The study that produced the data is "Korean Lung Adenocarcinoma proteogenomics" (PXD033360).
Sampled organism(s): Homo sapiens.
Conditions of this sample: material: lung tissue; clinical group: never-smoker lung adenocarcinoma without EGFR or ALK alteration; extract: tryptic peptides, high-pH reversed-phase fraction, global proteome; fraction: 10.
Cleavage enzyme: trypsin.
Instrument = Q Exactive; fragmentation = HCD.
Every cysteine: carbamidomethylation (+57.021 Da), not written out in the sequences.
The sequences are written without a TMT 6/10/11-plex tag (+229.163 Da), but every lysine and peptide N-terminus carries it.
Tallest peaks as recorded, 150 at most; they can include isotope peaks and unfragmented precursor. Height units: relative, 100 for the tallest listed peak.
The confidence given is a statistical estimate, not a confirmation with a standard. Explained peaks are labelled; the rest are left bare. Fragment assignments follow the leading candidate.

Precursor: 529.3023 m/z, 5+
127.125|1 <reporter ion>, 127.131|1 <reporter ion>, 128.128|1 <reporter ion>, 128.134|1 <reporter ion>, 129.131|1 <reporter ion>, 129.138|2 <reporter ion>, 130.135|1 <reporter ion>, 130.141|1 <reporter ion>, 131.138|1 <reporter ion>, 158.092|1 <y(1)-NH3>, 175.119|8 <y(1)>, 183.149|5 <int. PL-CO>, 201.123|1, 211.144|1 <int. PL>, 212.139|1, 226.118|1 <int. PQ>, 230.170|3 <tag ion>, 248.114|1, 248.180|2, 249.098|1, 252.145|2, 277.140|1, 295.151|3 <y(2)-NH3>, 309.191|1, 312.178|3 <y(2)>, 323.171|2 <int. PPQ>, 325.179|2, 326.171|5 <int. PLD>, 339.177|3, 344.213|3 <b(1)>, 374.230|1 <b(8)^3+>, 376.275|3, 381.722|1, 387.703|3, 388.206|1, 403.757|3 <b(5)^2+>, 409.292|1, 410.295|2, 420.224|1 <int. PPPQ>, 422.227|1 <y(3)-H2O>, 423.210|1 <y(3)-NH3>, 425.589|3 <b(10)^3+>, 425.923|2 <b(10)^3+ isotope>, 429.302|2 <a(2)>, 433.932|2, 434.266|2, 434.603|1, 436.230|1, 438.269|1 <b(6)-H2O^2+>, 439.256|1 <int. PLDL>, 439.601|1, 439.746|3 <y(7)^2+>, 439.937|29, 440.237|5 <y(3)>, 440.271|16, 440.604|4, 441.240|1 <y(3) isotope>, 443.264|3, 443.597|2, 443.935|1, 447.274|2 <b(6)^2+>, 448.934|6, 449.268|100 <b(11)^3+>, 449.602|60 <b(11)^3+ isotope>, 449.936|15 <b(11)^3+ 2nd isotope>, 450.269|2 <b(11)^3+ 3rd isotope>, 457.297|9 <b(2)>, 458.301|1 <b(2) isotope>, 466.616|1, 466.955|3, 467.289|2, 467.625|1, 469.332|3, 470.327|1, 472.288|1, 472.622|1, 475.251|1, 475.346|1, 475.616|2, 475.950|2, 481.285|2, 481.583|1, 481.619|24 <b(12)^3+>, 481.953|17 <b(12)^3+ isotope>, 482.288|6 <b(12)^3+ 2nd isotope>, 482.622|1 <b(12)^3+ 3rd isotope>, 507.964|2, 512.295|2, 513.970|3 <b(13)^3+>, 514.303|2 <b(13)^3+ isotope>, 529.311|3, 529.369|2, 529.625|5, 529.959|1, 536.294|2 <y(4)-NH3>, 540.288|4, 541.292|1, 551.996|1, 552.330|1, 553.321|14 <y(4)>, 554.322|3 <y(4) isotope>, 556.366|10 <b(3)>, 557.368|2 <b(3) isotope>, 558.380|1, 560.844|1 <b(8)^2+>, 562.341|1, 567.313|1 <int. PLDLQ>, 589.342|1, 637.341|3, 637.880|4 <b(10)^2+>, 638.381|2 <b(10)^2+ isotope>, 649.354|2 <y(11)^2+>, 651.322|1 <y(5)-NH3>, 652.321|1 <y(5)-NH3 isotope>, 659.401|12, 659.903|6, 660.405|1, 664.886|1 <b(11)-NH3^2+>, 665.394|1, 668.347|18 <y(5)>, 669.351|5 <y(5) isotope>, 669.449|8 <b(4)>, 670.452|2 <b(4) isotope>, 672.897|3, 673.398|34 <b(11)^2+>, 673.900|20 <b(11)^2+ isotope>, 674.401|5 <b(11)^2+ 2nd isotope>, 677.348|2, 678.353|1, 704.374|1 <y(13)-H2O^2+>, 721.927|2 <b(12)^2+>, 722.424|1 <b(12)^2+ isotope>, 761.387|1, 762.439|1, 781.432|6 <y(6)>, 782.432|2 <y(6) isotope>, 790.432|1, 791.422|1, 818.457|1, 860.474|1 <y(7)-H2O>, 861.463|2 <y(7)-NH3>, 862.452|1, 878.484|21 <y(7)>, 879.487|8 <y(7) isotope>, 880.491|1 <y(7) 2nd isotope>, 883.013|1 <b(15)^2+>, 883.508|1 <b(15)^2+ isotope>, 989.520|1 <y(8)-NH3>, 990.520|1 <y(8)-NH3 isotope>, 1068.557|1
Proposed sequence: NLVLHSARPGAPPPQPLDLQHR (0.99)
Molecular formula: C115[13C]4H193N36[15N]O31; Theoretical neutral mass: 2641.4768 Da; Precursor mass error: -0.6 ppm; Share of listed intensity explained: 74%; Bonds covered: 18 of 21; Source protein: Basement membrane-specific heparan sulfate proteoglycan core protein (HSPG2, P98160); Protein's organism: Homo sapiens; Observed mass: 2641.475 Da; Stretches of unproven order: A7-R8, P9-G10, P14-Q15